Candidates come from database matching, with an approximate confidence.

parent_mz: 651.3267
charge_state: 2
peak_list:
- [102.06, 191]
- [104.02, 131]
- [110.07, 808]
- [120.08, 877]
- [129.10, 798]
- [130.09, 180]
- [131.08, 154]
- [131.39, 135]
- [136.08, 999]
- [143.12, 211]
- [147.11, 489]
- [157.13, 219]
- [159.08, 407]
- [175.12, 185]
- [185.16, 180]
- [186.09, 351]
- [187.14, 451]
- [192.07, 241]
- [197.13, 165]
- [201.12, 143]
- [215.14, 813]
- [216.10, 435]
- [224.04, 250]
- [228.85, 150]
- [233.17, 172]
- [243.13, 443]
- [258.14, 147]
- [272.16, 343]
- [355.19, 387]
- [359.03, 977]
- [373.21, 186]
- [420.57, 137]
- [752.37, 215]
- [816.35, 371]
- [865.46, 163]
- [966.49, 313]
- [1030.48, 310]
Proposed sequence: TGITIMYM(ox)VEK
Reliability: 0.55
Close rivals: TGITIM(ox)YMVEK (0.45)
Too few site-determining ions to place the modification firmly.
Measured neutral mass: 1300.639 Da
Fragment ions for the first candidate:
imm E 102.06
y1-H2O 129.10
y1-NH3 130.09
a2 131.08
imm Y 136.08
y1 147.11
b2 159.08
y2-H2O 258.14
b3 272.16
b4-H2O 355.19
b4 373.21
y6 816.35
y8-CH4SO 966.49
y8 1030.48

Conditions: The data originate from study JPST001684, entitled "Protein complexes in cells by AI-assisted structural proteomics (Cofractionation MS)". Biological source: Bacillus subtilis subsp. subtilis str. 168. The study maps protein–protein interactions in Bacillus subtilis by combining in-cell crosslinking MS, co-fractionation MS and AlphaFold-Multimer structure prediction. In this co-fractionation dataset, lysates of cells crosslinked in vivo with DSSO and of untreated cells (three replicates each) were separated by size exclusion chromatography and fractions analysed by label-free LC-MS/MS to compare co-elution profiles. Conditions of this sample: strain: 168. Enzymatic digestion was performed using trypsin. Which instrument? Q Exactive.